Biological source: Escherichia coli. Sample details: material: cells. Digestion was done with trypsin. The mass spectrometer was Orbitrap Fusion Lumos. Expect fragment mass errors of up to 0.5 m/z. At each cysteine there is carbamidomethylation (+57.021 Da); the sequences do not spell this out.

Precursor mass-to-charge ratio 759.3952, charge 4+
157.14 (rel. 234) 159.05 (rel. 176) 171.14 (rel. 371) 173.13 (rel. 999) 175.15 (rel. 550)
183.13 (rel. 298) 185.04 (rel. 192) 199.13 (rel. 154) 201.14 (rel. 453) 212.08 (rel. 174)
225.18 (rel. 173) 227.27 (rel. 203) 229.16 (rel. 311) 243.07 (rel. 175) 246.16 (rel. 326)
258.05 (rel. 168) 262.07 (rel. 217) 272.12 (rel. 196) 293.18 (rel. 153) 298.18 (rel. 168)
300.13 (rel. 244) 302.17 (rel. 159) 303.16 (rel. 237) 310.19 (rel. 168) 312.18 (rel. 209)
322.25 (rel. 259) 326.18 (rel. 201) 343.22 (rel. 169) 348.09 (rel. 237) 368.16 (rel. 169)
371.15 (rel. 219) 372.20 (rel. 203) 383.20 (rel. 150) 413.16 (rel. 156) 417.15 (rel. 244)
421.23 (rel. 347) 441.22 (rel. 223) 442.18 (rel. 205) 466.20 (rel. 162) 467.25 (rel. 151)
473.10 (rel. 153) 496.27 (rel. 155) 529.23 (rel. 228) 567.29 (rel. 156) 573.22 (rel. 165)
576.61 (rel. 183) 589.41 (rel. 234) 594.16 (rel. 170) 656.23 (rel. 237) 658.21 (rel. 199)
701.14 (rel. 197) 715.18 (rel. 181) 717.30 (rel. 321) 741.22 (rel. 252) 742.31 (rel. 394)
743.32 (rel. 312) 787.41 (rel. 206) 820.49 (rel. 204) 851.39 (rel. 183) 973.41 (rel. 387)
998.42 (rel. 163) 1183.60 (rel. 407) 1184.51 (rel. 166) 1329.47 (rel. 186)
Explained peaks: y1 = 175.15, y2 = 246.16, y5 = 529.23, y6 = 658.21, y7 = 787.41, y9 = 973.41, y11 = 1183.60, b2 = 201.14, b4 = 371.15, b2-H2O = 183.13, a2 = 173.13, a4 = 343.22, y11 13C = 1184.51
ID: TVIGFGSPNKAGKEEAHGAPLGEEEVALAR (90%)
Modifications: none
Formula: C132H212N38O44
Theoretical neutral mass: 3033.5520 Da
Mass error: -0.1 ppm
Bonds covered: 9 of 29
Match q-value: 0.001
Source protein: Transketolase 2 (tktB, P33570)
Precursor neutral mass: 3033.552 Da
Order taken from the database: T1-V2, I3-G4, F5-A19, P20-L21, G22-E23, V26-L28